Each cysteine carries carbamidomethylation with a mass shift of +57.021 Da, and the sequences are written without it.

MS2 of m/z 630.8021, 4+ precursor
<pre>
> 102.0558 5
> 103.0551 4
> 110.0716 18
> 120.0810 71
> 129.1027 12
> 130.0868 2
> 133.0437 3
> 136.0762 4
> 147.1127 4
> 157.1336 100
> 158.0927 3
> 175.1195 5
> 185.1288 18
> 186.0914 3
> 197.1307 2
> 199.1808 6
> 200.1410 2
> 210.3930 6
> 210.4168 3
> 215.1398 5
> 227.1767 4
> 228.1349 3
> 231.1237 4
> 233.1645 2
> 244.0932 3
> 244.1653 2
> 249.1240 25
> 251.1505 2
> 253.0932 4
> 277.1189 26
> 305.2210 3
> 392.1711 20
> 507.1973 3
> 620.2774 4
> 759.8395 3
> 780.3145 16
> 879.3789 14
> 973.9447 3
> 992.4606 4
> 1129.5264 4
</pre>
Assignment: AIFELNEGKHHDHLVCLDCGR [0.50]; alternatively AIFELNEGKHHDHLVCIDCGR [0.50]
The I/L forms fit the peaks equally well.
Marked peaks, taking the likeliest candidate: Imm-E (102.0558); Imm-H (110.0716); Imm-F (120.0810); Imm-C(cam) (133.0437); a(2) (157.1336); y(1)-NH3 (158.0927); y(1) (175.1195); b(2) (185.1288); int. LN-CO (200.1410); int. LN (228.1349); int. NE (244.0932); int. FE-CO (249.1240); int. HL (251.1505); int. HD (253.0932); int. FE (277.1189); y(3) (392.1711); y(4) (507.1973); y(5) (620.2774); y(12)²⁺ (759.8395); y(6) (780.3145); y(7) (879.3789); y(16)²⁺ (973.9447); y(8) (992.4606); y(9) (1129.5264)

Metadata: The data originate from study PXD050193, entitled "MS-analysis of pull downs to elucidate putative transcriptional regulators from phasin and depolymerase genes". Sample origin: Cupriavidus necator H16. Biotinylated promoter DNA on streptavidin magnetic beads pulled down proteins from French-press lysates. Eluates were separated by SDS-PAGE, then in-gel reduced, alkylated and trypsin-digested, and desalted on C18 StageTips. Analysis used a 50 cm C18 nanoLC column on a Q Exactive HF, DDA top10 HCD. Conditions of this sample: strain: Re2058/pCB113 (derived from H16); material: promoter pull-down eluate from crude protein extract; medium: mineral salts medium with canola oil and urea; treatment: promoter DNA pull-down. enzyme=trypsin. The experiment used Q Exactive HF as its mass spectrometer. Fragment m/z values are singly charged equivalents where a charge could be assigned, and as recorded otherwise.